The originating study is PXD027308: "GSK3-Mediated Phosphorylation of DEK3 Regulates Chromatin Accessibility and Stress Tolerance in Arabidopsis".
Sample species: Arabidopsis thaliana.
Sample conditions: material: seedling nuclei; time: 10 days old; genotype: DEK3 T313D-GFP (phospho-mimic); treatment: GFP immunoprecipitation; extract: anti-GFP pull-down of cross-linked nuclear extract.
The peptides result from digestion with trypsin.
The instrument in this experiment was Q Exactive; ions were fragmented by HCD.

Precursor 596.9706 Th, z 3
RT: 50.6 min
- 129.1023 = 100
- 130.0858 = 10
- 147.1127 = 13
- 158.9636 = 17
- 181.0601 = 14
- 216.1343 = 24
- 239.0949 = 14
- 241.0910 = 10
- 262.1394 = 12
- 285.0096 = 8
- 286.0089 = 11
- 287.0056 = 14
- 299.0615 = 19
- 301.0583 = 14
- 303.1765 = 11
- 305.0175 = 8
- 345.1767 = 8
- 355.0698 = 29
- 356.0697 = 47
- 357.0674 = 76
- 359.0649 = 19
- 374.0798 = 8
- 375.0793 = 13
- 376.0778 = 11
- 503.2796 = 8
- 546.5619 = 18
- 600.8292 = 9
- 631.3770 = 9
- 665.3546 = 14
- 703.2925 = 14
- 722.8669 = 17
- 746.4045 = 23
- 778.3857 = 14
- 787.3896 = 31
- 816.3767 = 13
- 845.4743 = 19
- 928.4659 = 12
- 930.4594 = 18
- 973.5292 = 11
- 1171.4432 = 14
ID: SKEDEGGIQVDKLQDK (99%)
Elemental formula: C74H125N21O30 | Calculated monoisotopic mass: 1787.8901 Da | Share of listed intensity explained: 46% | Cleavages seen: 12 of 15 | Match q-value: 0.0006 | Neutral mass: 1787.890 Da
Peak annotations: [(147.1127, "y1"), (262.1394, "y2"), (503.2796, "y4"), (631.3770, "y5"), (746.4045, "y6"), (845.4743, "y7"), (973.5292, "y8"), (600.8292, "y11 2+"), (665.3546, "y12 2+"), (722.8669, "y13 2+"), (787.3896, "y14 2+"), (216.1343, "b2"), (345.1767, "b3"), (703.2925, "b7"), (816.3767, "b8"), (129.1023, "y1-H2O"), (130.0858, "y1-NH3"), (778.3857, "y14-H2O 2+")]